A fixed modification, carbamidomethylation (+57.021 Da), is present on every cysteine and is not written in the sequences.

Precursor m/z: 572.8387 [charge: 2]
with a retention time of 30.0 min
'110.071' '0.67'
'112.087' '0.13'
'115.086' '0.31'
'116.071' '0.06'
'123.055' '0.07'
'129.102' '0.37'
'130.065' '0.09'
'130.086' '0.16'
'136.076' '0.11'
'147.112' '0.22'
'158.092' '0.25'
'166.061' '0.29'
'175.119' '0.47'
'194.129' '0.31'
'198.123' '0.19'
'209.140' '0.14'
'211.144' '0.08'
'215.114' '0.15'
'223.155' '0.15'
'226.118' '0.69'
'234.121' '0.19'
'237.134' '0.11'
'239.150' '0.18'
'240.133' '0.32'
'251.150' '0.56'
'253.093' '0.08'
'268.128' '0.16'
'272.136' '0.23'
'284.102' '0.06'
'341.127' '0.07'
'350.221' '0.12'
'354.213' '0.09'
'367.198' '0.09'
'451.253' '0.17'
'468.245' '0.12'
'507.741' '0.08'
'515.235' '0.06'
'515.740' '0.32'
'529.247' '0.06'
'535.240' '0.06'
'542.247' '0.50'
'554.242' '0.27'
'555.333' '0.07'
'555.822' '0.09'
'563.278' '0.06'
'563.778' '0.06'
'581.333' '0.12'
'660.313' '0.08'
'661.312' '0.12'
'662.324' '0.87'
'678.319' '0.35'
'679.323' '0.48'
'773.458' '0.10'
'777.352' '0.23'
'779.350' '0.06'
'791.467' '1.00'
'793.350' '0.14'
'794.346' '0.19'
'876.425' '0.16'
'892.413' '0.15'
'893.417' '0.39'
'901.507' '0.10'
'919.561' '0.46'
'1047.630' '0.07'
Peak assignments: y1-H2O (129.102), y1-NH3 (130.086), immonium Y (136.076), y1 (147.112), a2 (198.123), b2 (226.118), b3 (354.213), y3 (367.198), y4 (468.245), y5 (581.333), y7-H2O (773.458), y7 (791.467), y8 (919.561)
Candidate: PQKPIITGYK
Estimated confidence: very strong, 99%
Modifications: none
Chemical formula: C54H89N13O14
Theoretical neutral mass: 1143.6652 Da
Error: -2.0 ppm
Bonds covered: 6 of 9
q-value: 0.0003
Neutral mass: 1143.663 Da
Termini: one end was not made by the enzyme
Order not fixed by the main ion series: P1-Q2, P4-I5, G8-Y9

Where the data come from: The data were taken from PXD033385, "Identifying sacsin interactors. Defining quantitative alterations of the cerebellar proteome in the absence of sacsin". The study's record names Homo sapiens and Mus musculus. Sample conditions: strain: C57BL/6; material: cerebellum; genotype: Sacs knockout; extract: whole tissue lysate (8 M urea); method: Orbitrap Exploris 480. Protein cleavage by trypsin. Fragmentation was carried out by HCD.